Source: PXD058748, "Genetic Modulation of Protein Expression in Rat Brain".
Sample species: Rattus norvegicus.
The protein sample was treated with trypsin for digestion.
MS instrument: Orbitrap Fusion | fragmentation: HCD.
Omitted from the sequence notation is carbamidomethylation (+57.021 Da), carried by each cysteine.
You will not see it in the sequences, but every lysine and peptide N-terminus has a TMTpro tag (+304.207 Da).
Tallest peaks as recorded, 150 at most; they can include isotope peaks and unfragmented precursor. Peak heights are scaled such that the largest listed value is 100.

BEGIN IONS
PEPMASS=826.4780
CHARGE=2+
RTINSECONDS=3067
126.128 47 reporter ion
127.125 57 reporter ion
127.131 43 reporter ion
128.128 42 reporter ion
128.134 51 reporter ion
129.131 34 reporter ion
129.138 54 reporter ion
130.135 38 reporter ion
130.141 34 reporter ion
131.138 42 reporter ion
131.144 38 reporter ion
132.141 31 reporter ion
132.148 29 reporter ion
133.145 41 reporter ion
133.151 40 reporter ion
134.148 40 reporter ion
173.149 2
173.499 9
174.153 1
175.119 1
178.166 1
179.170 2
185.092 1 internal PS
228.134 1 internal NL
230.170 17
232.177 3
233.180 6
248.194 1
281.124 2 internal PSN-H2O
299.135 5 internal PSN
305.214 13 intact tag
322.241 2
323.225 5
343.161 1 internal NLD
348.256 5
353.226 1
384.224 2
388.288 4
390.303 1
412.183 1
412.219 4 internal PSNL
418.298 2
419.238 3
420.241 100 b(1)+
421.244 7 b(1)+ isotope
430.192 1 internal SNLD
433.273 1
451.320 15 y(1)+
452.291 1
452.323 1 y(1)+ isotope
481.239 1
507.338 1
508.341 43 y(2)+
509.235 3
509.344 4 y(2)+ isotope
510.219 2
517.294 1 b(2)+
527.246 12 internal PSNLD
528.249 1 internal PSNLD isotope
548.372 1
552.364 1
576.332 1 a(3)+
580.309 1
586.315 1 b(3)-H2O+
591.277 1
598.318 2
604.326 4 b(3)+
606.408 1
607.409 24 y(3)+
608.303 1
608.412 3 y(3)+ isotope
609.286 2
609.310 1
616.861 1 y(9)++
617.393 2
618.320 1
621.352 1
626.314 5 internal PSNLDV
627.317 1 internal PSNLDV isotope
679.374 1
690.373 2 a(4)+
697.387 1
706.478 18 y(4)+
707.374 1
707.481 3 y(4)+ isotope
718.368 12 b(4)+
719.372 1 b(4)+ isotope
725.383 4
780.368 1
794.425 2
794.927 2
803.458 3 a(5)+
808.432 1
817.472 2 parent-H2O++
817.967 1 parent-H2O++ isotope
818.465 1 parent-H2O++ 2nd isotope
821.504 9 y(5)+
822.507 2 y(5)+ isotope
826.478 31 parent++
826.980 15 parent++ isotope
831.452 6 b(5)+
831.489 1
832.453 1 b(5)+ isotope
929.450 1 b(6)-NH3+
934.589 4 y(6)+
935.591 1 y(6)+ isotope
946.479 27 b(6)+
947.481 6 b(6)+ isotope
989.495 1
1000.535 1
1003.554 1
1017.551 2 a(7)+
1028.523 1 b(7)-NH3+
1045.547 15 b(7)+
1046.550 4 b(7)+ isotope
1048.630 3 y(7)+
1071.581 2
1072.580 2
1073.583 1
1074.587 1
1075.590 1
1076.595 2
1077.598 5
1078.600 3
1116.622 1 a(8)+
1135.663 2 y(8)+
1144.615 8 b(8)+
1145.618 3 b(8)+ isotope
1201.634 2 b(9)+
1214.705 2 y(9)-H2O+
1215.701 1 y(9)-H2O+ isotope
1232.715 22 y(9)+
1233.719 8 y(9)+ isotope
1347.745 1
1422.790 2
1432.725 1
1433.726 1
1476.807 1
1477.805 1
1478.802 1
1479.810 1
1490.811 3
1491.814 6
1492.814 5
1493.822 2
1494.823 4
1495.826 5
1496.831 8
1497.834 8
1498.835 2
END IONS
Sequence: DPSNLDVVGK
Posterior probability: 0.99
Modifications: only the fixed ones; Molecular formula: C60[13C]14H124N14[15N]4O23; Calculated mass: 1650.9438 Da; Error: -1.4 ppm; Matched intensity: 86%; Cleavages seen: 9 of 9; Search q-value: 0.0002; Protein's organism: Rattus norvegicus; Residues the ladder does not order: none